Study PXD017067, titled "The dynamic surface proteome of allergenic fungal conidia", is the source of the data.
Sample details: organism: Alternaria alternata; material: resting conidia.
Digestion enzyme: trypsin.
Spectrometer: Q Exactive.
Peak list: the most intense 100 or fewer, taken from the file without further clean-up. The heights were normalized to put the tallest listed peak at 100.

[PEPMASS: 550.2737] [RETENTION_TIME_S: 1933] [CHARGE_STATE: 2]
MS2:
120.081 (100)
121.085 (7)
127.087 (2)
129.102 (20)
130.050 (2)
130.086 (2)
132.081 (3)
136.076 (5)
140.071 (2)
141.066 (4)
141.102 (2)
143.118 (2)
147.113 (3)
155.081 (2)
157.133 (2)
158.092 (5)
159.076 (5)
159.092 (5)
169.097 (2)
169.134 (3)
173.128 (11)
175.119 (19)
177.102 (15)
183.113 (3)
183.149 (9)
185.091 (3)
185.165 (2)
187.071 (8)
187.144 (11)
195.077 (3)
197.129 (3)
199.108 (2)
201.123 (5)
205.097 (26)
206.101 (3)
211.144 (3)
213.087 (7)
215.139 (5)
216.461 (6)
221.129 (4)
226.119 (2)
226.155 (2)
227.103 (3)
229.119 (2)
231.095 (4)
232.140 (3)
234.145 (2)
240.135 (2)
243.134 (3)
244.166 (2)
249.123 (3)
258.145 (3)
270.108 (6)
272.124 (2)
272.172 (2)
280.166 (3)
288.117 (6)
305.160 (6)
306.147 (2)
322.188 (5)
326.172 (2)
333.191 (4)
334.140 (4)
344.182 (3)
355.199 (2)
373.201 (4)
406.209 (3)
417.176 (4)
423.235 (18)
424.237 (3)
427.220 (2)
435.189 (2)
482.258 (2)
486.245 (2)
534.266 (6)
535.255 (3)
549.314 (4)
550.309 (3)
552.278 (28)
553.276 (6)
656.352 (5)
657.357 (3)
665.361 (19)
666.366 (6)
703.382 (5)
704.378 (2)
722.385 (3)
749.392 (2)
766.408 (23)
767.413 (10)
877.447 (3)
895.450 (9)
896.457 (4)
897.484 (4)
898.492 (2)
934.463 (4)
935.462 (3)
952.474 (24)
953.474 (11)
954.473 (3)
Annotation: 175.119 is y1 +R | 322.188 is y2 +F | 423.235 is y3 +T | 552.278 is y4 +E | 665.361 is y5 +I | 766.408 is y6 +T | 895.450 is y7 +E | 952.474 is y8 +G | 205.097 is b2 +FG | 334.140 is b3 +E | 435.189 is b4 +T | 158.092 is y1-NH3 | 305.160 is y2-NH3 | 406.209 is y3-NH3 | 534.266 is y4-H2O | 535.255 is y4-NH3 | 877.447 is y7-H2O | 934.463 is y8-H2O | 417.176 is b4-H2O | 177.102 is a2 | 306.147 is a3 | 159.076 is int. GE-CO | 187.071 is int. GE | 187.144 is int. TI-CO | 197.129 is int. TI-H2O | 213.087 is int. ET-H2O | 215.139 is int. TI | 221.129 is int. TF-CO | 231.095 is int. ET | 243.134 is int. IE | 249.123 is int. TF | 270.108 is int. GET-H2O | 288.117 is int. GET | 326.172 is int. ETI-H2O | 344.182 is int. ETI | 120.081 is imm F | 121.085 is imm F isotope | 206.101 is b2 isotope | 424.237 is y3 isotope | 553.276 is y4 isotope | 666.366 is y5 isotope | 767.413 is y6 isotope | 896.457 is y7 isotope | 935.462 is y8-H2O isotope | 953.474 is y8 isotope | 954.473 is y8 2nd isotope
Proposed sequence: FGETIETFR
Confidence: 99%
Elemental formula: C50H74N12O16; Mass error: -1.6 ppm; Explained intensity: 71%; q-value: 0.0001; Precursor neutral mass: 1098.533 Da; Cleavage: one end was not made by the enzyme; Residues the ladder does not order: none